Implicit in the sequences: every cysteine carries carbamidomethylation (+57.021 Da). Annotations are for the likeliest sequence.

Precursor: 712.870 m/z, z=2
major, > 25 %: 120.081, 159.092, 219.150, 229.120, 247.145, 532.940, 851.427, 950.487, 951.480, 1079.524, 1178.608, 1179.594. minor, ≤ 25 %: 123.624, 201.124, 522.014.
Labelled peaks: 851.427 = y7, 950.487 = y8 +V, 1079.524 = y9 +E, 1178.608 = y10 +V, 247.145 = b2 +VF, 219.150 = a2, 201.124 = int. VE-CO, 229.120 = int. VE, 120.081 = F immonium
Putative peptide: VFVEVFDEEALK
Confidence: 90%
Modifications: none
Formula: C67H101N13O21
Matched intensity: 72%
Backbone bonds with an ion: 4 of 11
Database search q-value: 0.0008
From protein: GMP synthase [glutamine-hydrolyzing] (guaA, P64295)
Protein positions: 314-325
Protein's organism: Escherichia coli
Precursor neutral mass: 1423.725 Da
Residues the ladder does not order: V1-F2, F6-K12

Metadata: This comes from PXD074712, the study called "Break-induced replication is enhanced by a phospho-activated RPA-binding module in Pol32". Species in the dataset: Escherichia coli and Saccharomyces cerevisiae. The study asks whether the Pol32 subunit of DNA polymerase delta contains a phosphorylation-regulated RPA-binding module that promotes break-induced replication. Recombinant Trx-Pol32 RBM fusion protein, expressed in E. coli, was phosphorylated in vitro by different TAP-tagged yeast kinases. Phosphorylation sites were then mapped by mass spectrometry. Experimental condition: material: recombinant Trx-Pol32 RBM (aa 248-264) fusion protein expressed in E. coli; treatment: in vitro kinase reaction with TAP-tagged Cka2. The peptides come from proteins digested with trypsin. Acquisition details: instrument Orbitrap Exploris 480, fragmentation HCD.